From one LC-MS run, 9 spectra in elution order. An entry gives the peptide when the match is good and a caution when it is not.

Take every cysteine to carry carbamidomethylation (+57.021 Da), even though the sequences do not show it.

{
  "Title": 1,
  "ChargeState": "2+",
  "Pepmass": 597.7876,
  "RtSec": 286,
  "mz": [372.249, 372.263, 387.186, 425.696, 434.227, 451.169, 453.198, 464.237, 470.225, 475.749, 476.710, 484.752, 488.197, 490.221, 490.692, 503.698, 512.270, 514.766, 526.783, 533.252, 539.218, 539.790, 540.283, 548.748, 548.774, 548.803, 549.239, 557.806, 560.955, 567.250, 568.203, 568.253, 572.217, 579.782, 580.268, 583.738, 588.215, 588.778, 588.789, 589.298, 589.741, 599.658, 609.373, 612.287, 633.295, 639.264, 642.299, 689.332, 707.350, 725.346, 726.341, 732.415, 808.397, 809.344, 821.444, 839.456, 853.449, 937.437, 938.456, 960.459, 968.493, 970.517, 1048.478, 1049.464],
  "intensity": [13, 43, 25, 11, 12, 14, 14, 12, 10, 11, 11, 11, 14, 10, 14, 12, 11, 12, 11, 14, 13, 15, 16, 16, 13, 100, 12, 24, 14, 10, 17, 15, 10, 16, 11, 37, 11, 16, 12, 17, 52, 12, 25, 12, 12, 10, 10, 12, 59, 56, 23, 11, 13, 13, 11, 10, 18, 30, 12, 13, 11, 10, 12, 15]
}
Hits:
  KEETPGT(ph)PKK, probability 0.99
Modified residues: phosphorylation on T7 | Chemical formula: C48H84N13O20P | Bonds covered: 6 of 9 | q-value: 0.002 | Measured neutral mass: 1193.561 Da
Explained peaks: {"372.263": "y3+ +PKK", "707.350": "y6+ +PGT(ph)", "808.397": "y7+ +T", "937.437": "y8+ +E", "387.186": "b3+ +KEE", "642.299": "b6+ +TPG", "1048.478": "b9+ +T(ph)PK", "609.373": "y6-H3PO4+", "689.332": "y6-H2O+", "839.456": "y8-H3PO4+", "968.493": "y9-H3PO4+", "1049.464": "y9-NH3+", "484.752": "y9-H3PO4++", "470.225": "b4-H2O+", "568.253": "b5-NH3+", "725.346": "b7-H3PO4+", "475.749": "b9-H3PO4++", "548.803": "parent-H3PO4++", "588.789": "parent-H2O++"}

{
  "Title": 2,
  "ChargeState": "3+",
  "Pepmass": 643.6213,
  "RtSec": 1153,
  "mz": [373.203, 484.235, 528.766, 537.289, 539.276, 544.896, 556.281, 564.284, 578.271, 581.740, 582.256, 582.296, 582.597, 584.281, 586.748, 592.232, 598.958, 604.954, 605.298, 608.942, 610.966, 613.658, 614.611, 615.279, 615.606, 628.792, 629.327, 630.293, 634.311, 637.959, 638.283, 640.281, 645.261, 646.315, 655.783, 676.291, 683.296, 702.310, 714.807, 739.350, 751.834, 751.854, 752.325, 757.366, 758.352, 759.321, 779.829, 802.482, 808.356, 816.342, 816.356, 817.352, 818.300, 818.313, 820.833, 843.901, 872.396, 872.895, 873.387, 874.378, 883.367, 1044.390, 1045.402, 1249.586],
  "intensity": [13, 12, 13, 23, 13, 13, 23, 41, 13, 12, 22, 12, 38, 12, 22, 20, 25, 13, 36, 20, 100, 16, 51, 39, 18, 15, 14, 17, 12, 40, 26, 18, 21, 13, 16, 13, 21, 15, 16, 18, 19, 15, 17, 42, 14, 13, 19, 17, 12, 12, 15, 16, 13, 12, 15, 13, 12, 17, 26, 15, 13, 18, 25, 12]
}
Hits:
  SPLEHSS(ph)PEKEAPSPEK, probability 0.70
  SPLEHS(ph)SPEKEAPSPEK, probability 0.30
Measured neutral mass: 1927.842 Da
Explained peaks (first sequence): {"373.203": "y3+ +PEK", "757.366": "y7+", "556.281": "y10++ +PEK", "683.296": "y12++ +SS(ph)", "751.834": "y13++ +H", "816.356": "y14++ +E", "872.895": "y15++ +L", "614.611": "y16+++ +P", "564.284": "b5+", "818.313": "b7+ +SS(ph)", "1044.390": "b9+ +PE", "586.748": "b10++ +K", "539.276": "y5-H2O+", "739.350": "y7-H2O+", "634.311": "y12-H3PO4++", "883.367": "b16-NH3++", "610.966": "parent-H3PO4+++", "637.959": "parent-NH3+++", "484.235": "int(PEKE)"}

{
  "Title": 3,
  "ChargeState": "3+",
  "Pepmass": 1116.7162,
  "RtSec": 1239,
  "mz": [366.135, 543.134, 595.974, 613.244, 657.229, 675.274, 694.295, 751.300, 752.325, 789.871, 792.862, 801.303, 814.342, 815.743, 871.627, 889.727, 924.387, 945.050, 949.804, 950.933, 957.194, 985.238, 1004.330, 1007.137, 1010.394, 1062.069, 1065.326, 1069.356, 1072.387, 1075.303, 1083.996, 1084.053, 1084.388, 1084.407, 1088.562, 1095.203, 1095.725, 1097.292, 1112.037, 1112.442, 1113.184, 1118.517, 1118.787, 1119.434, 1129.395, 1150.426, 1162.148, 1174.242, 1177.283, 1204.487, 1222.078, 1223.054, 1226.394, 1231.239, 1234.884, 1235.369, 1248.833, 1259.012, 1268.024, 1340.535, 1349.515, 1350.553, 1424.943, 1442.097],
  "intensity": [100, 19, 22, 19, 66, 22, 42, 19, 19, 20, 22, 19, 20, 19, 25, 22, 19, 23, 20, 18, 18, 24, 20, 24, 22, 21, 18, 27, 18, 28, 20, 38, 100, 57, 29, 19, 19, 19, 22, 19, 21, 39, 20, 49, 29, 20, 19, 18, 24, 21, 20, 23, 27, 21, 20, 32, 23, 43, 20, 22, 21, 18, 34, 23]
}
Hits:
  IEKEDDS(ph)EGEES(ph)EEEEEGEEEGSESESR, probability 0.40
  IEKEDDS(ph)EGEESEEEEEGEEEGS(ph)ESESR, probability 0.05
Measured neutral mass: 3347.127 Da
Explained peaks (first sequence): {"694.295": "y6+", "1004.330": "y17++", "1424.943": "y24++", "1234.884": "b20++", "1084.407": "y19-H3PO4++", "1226.394": "b20-NH3++", "1084.053": "parent-H3PO4+++", "1084.388": "parent-H3PO4+++ 13C"}

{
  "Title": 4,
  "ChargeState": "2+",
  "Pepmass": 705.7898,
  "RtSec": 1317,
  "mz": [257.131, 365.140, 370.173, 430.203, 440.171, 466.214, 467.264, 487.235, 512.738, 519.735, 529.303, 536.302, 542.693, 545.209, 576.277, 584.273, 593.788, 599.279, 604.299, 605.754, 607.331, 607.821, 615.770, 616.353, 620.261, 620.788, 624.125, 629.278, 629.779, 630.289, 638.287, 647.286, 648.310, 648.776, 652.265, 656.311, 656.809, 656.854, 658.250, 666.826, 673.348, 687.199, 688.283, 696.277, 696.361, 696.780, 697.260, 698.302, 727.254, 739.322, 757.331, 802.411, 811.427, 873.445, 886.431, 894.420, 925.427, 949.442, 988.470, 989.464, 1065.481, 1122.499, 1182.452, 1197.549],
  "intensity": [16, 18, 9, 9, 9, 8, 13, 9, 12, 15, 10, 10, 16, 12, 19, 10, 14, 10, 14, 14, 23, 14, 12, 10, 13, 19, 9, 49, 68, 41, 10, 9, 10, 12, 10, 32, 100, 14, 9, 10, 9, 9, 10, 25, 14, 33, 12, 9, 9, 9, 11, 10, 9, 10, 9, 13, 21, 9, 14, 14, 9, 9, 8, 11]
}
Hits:
  GS(ph)PTDAEGSPGLSR, probability 0.85
Modified residues: phosphorylation on S2 | Chemical formula: C53H88N17O26P | Bonds covered: 6 of 13 | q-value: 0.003 | Measured neutral mass: 1409.565 Da
Explained peaks: {"529.303": "y5+", "616.353": "y6+ +S", "802.411": "y8+ +EG", "873.445": "y9+ +A", "988.470": "y10+ +D", "593.788": "y12++ +PT", "440.171": "b5-H3PO4+", "656.809": "parent-H3PO4++", "696.780": "parent-H2O++"}

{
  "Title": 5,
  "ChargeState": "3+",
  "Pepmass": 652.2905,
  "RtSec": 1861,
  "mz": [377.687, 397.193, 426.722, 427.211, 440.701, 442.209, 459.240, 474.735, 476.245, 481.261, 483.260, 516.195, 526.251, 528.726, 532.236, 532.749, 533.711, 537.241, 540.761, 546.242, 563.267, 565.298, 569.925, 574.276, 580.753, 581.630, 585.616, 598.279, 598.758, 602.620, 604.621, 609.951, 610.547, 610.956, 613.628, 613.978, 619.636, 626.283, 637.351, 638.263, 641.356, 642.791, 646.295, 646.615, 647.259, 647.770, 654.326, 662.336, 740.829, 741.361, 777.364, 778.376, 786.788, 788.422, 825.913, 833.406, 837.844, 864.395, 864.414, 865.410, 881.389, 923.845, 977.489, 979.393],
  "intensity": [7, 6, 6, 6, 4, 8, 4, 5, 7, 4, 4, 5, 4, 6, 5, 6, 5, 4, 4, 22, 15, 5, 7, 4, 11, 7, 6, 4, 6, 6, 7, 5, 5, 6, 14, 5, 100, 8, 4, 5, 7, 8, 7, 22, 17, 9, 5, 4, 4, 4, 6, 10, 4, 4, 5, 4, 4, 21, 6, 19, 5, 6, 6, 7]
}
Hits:
  S(ph)HTSLKDELSDVSQGGSK, probability 0.85
Modified residues: phosphorylation on S1 | Chemical formula: C76H128N23O35P | Bonds covered: 6 of 17 | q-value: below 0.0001 | Measured neutral mass: 1953.850 Da
Explained peaks: {"476.245": "y5+", "662.336": "y7+ +VS", "777.364": "y8+ +D", "864.414": "y9+ +S", "977.489": "y10+ +L", "825.913": "y16++", "546.242": "b9++", "647.259": "b11++ +SD", "537.241": "b9-H2O++", "540.761": "b10-H3PO4++", "580.753": "b10-H2O++", "598.279": "b11-H3PO4++", "638.263": "b11-H2O++", "619.636": "parent-H3PO4+++", "646.295": "parent-H2O+++", "646.615": "parent-NH3+++"}

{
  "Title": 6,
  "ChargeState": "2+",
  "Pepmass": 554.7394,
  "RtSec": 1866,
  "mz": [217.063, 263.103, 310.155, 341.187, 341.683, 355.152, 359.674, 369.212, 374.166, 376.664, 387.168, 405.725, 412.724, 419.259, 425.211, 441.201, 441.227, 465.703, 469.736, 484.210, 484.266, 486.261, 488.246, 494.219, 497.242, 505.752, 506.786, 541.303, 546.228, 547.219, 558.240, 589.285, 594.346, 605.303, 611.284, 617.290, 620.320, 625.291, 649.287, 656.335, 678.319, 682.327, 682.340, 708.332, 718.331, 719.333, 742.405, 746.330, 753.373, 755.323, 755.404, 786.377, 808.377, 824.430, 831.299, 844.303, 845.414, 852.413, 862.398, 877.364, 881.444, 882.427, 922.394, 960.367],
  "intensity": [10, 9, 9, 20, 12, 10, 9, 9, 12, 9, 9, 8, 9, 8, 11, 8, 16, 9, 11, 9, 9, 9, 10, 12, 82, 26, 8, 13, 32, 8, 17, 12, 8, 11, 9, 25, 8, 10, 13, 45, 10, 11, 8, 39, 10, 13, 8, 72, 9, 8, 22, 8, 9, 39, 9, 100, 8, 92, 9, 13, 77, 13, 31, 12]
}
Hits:
  WS(ph)VDSIHGK, probability 0.99
Modified residues: phosphorylation on S2 | Chemical formula: C46H70N13O17P | Bonds covered: 5 of 8 | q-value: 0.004 | Measured neutral mass: 1107.464 Da
Explained peaks: {"341.187": "y3+ +HGK", "541.303": "y5+ +SI", "656.335": "y6+ +D", "755.404": "y7+ +V", "922.394": "y8+ +S(ph)", "824.430": "y8-H3PO4+", "412.724": "y8-H3PO4++", "505.752": "parent-H3PO4++", "546.228": "parent-NH3++"}

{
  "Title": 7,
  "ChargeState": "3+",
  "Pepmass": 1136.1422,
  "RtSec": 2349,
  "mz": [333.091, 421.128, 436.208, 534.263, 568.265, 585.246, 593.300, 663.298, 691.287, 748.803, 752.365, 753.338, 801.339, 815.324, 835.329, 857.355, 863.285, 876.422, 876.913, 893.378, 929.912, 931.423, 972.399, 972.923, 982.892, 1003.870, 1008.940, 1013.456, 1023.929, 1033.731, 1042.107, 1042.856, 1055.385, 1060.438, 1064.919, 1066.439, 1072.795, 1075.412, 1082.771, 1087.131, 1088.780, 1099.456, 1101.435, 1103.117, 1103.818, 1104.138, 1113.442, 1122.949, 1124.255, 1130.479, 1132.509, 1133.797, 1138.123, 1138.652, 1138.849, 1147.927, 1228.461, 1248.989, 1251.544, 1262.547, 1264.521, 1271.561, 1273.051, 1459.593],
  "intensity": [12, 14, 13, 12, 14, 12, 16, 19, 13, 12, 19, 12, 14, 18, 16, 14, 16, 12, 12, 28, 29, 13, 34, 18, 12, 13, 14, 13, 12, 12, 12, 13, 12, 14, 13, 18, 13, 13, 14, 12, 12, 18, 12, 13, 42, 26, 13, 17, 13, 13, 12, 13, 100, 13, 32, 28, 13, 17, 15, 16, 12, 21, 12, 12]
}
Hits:
  AAFTTPDHAPLS(ph)PQSSVASSGS(ph)EQTEEQGSSR, probability 0.15
  AAFTT(ph)PDHAPLSPQSSVASSGS(ph)EQTEEQGSSR, probability 0.05
  AAFTTPDHAPLS(ph)PQSSVASS(ph)GSEQTEEQGSSR, probability 0.05
  AAFTTPDHAPLS(ph)PQSSVAS(ph)SGSEQTEEQGSSR, probability 0.05
Measured neutral mass: 3405.405 Da
Explained peaks (first sequence): {"534.263": "y5+", "663.298": "y6+ +E", "1088.780": "y30+++", "801.339": "b15++", "929.912": "b18++ +SVA", "1271.561": "b12-H2O+", "752.365": "b15-H3PO4++", "1248.989": "b24-NH3++", "1130.479": "parent-NH3+++"}

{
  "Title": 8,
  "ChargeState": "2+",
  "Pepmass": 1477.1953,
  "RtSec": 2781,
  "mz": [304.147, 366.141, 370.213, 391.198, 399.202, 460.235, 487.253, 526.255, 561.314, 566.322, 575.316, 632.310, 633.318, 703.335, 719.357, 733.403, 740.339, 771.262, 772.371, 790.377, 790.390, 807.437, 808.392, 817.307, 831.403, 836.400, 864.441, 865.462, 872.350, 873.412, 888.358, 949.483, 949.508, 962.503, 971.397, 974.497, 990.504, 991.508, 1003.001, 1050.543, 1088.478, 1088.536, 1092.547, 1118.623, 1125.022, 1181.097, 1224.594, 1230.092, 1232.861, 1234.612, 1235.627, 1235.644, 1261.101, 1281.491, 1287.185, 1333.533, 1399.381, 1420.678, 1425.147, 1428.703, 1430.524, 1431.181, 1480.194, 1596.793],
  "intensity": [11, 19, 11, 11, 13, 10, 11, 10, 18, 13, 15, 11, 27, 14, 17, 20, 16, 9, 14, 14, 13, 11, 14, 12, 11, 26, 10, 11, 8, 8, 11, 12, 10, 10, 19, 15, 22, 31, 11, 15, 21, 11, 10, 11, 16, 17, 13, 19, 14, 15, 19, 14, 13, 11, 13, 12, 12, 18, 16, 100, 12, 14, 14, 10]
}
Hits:
  S(ph)QSLPHSATVTLGGTSDPSTLSSSALSER, probability 0.55
  SQS(ph)LPHSATVTLGGTSDPSTLSSSALSER, probability 0.25
  SQSLPHS(ph)ATVTLGGTSDPSTLSSSALSER, probability 0.05
Measured neutral mass: 2952.376 Da
Explained peaks (first sequence): {"391.198": "y3+ +SER", "575.316": "y5+ +AL", "836.400": "y8+ +SSS", "949.483": "y9+ +L", "1050.543": "y10+ +T", "1234.612": "y12+ +PS", "1181.097": "y24++", "888.358": "b8+", "1088.478": "b10+ +TV", "487.253": "y4-NH3+", "974.497": "y20-NH3++", "632.310": "b6-H3PO4+", "719.357": "b7-H3PO4+", "790.390": "b8-H3PO4+", "971.397": "b9-H2O+", "990.504": "b10-H3PO4+"}

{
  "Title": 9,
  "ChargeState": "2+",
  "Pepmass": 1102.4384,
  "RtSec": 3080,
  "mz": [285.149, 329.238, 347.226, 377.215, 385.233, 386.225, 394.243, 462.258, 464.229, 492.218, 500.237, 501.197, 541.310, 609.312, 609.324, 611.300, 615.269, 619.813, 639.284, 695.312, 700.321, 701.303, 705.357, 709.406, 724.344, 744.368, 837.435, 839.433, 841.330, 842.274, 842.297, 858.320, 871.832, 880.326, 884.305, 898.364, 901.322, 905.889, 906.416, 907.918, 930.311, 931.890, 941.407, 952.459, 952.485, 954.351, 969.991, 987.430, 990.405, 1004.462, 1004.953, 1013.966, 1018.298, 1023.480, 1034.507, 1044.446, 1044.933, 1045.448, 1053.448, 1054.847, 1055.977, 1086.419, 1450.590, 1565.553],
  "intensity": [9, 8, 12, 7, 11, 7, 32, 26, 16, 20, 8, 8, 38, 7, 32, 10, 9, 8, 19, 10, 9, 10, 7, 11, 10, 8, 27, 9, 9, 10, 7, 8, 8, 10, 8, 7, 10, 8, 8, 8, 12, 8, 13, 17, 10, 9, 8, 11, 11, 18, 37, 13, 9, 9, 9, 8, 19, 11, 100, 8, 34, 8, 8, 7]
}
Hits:
  KS(ph)PVFSDEDS(ph)DLDFDISK, probability 0.85
  KS(ph)PVFS(ph)DEDSDLDFDISK, probability 0.10
Modified residues: phosphorylation on S2 and phosphorylation on S10 | Chemical formula: C89H136N20O41P2 | Bonds covered: 8 of 17 | Measured neutral mass: 2202.862 Da
Explained peaks (first sequence): {"347.226": "y3+ +ISK", "462.258": "y4+ +D", "609.324": "y5+ +F", "724.344": "y6+ +D", "837.435": "y7+ +L", "952.459": "y8+ +D", "492.218": "b4+", "639.284": "b5+ +F", "871.832": "b14++", "905.889": "y16-H3PO4++", "394.243": "b4-H3PO4+", "541.310": "b5-H3PO4+", "987.430": "b9-H3PO4+", "880.326": "b15-H3PO4++", "464.229": "a4+", "1053.448": "parent-H3PO4++"}

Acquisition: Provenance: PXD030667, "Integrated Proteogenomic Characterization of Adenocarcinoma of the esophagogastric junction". This one is from Homo sapiens. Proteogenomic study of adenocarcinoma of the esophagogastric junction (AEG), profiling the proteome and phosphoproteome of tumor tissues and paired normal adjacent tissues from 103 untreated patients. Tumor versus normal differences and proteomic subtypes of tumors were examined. Cleavage enzyme: trypsin. Spectra from autoflex.